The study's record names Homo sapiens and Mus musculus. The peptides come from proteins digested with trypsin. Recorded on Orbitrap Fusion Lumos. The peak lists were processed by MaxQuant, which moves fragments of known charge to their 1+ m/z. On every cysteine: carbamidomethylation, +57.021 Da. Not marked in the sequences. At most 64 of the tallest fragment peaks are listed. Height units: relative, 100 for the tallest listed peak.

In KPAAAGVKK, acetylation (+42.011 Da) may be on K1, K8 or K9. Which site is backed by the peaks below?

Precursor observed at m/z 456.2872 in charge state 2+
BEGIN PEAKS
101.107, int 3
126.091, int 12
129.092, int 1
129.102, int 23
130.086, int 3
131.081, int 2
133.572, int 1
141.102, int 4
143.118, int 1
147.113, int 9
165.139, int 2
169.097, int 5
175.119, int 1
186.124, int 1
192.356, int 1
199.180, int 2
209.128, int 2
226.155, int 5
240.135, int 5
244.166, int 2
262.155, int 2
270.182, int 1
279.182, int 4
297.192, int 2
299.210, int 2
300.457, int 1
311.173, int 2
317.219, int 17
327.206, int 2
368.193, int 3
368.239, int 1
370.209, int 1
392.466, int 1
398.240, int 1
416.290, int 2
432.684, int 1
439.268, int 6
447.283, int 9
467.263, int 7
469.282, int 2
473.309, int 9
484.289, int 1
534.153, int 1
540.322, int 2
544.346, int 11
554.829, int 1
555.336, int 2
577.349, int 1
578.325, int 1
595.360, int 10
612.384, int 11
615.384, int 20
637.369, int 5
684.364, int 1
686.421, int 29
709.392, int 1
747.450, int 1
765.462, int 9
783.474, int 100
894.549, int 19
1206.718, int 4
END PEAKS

Evidence: y1 at 147.113 and b8 at 765.462. Fits K8. Does not fit K9. Agreement with y6 at 615.384, y7 at 686.421 and y8 at 783.474 is found for K8 but not for K1. The modification sits at K8, so the peptide is KPAAAGVK(ac)K.

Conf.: fairly confident
Fragment matches: 101.107 is a1 | 126.091 is Imm-K(ac)-NH3 | 129.102 is y1-H2O | 130.086 is y1-NH3 | 141.102 is internal-PA-CO | 143.118 is Imm-K(ac) | 147.113 is y1 | 169.097 is internal-PA | 209.128 is b2-NH3 | 226.155 is b2 | 240.135 is b6-NH3++ | 270.182 is internal-VK(ac) | 279.182 is b3-H2O | 297.192 is b3 | 299.210 is y2-H2O | 311.173 is internal-PAAA | 317.219 is y2 | 368.193 is internal-PAAAG | 398.240 is internal-AGVK(ac) | 416.290 is y3 | 439.268 is b5 | 447.283 is precursor-H2O++ | 467.263 is internal-PAAAGV | 473.309 is y4 | 544.346 is y5 | 577.349 is b7-H2O | 578.325 is b7-NH3 | 595.360 is b7 | 615.384 is y6 | 686.421 is y7 | 747.450 is b8-H2O | 765.462 is b8 | 783.474 is y8